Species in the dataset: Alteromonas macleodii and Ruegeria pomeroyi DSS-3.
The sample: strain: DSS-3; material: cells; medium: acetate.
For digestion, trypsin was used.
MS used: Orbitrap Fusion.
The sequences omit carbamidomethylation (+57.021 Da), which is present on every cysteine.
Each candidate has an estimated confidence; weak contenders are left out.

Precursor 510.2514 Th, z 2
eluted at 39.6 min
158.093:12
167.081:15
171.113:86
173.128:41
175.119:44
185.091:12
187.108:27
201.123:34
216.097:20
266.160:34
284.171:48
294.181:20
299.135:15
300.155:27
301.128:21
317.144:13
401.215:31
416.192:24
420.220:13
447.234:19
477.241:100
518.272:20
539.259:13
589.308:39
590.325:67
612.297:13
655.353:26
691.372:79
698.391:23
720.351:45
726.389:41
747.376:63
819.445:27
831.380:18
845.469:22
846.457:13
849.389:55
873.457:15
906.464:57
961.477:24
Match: AVEMAAYHK
How sure: very high
Mods: none
Formula: C45H70N12O13S
Theoretical neutral mass: 1018.4906 Da
Mass error: -2.3 ppm
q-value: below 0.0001
Organism: Ruegeria pomeroyi
Residues whose order the peaks leave open: A1-V2, H8-K9
Annotation: b2 171.113; y7 849.389; y2 284.171; y6 720.351; y5 589.308; y2-H2O 266.160; b3 300.155; y7-H2O²⁺ 416.192; y4 518.272; y3 447.234; y7-H2O 831.380
Probable second peptide in the scan: ISQTLGTGSR, 2+, precursor 510.28. Ions: y1 175.119; b2 201.123; y4 420.220; y5 477.241; y6 590.325; y7 691.372; y9 906.464